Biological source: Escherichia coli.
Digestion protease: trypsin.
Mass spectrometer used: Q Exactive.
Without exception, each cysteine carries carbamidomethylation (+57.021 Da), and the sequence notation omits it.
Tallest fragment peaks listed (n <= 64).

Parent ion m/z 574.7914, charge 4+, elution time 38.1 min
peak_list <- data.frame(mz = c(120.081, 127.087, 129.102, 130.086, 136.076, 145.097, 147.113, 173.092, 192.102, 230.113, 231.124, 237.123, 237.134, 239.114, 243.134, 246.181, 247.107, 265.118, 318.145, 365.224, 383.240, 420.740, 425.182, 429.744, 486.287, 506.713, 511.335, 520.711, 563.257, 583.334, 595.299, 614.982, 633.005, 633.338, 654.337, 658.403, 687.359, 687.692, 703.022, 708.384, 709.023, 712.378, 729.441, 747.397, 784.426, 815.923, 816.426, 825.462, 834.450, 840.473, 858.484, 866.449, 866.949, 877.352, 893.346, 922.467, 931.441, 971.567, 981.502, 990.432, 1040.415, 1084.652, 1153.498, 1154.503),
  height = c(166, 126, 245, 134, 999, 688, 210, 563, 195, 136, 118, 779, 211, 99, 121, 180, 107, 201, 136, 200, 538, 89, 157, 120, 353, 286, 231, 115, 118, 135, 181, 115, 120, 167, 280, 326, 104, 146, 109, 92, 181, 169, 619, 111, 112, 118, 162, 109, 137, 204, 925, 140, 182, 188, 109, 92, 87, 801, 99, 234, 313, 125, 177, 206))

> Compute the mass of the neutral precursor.
2295.136 Da, which is the difference m/z − 1.00728 multiplied by 4.

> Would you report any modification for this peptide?
Yes, specifically oxidation on M8.

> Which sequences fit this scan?
ATYTQTHM[+15.9949]DFIIEAFKHVK [secure]

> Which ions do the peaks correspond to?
{"immonium Y": 136.076, "y7": 858.484, "y8": 971.567, "TY-CO internal": 237.123, "a2": 145.097, "y6": 729.441, "b2": 173.092, "y3": 383.240, "y8++": 486.287, "y5": 658.403, "y16+++": 654.337, "y1-H2O": 129.102, "y4": 511.335, "HV internal": 237.134, "y1": 147.113, "y7-H2O": 840.473, "TY internal": 265.118, "y6++": 365.224, "y14++ 13C": 866.949, "y2": 246.181, "immonium F": 120.081, "y13++ 13C": 816.426, "y14++": 866.449, "y14-CH4SO++": 834.450, "TQ internal": 230.113, "b3-H2O": 318.145, "y1-NH3": 130.086, "y9": 1084.652, "IE internal": 243.134, "y7++": 429.744, "y13++": 815.923, "y12++": 747.397, "TY-H2O internal": 247.107, "TH internal": 239.114, "y7-H2O++": 420.740}

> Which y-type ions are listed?
y1, y2, y3, y4, y5, y6, y7, y8, y9, y12, y13, y14 and y16.